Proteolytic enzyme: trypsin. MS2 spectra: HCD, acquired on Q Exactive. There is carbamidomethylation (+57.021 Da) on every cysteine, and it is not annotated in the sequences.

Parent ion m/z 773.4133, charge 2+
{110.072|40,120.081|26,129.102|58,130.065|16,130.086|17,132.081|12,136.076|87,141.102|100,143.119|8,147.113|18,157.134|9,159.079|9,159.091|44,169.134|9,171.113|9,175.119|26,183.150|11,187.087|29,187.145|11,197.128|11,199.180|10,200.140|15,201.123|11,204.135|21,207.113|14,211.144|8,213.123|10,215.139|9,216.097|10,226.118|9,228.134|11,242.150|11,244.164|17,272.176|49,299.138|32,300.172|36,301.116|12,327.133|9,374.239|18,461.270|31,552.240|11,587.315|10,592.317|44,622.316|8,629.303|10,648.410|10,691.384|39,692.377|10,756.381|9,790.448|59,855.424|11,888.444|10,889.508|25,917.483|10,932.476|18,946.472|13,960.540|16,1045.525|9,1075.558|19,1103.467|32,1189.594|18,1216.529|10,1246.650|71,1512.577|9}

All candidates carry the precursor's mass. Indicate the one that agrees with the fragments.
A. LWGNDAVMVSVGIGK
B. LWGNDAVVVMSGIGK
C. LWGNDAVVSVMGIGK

Best fit: B

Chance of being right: 99%
Assignments: 147.113 -> y1 | 204.135 -> y2 | 374.239 -> y4 | 461.270 -> y5 | 592.317 -> y6 | 691.384 -> y7 | 790.448 -> y8 | 889.508 -> y9 | 960.540 -> y10 | 1246.650 -> y13 | 300.172 -> b2 | 756.381 -> b7 | 855.424 -> b8 | 129.102 -> y1-18 | 130.086 -> y1-17 | 272.176 -> a2 | 228.134 -> internal-GIG | 301.116 -> internal-NDA | 159.091 -> imm W